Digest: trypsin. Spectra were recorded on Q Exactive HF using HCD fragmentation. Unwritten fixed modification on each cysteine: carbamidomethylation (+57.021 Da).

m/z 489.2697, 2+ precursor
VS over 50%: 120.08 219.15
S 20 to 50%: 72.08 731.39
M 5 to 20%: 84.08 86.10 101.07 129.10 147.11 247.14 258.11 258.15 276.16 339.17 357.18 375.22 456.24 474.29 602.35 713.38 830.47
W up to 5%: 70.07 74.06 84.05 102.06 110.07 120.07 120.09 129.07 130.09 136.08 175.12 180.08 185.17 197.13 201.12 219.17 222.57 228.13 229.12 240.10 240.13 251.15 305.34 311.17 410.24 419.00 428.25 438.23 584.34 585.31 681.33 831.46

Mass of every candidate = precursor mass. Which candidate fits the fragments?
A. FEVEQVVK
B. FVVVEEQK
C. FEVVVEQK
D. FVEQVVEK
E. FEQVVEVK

The answer is D. In terms of matched b and y ions, the counts are 3 for A, 4 for B, 3 for C, 8 for D and 4 for E.

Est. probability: 99%
Marked peaks:
m/z 72.08: imm(V)
m/z 84.05: imm(E-H2O)
m/z 84.08: imm(K-NH3)
m/z 101.07: imm(Q)
m/z 102.06: imm(E)
m/z 120.08: imm(F)
m/z 129.10: y_1-H2O
m/z 130.09: y_1-NH3
m/z 147.11: y_1
m/z 201.12: VE-CO internal
m/z 219.15: a_2
m/z 228.13: QV internal
m/z 229.12: VE internal
m/z 240.10: EQ-H2O internal
m/z 247.14: b_2
m/z 258.11: EQ internal
m/z 258.15: y_2-H2O
m/z 276.16: y_2
m/z 339.17: VEQ-H2O internal
m/z 357.18: VEQ internal
m/z 375.22: y_3
m/z 456.24: VEQV internal
m/z 474.29: y_4
m/z 584.34: y_5-H2O
m/z 602.35: y_5
m/z 713.38: y_6-H2O
m/z 731.39: y_6
m/z 830.47: y_7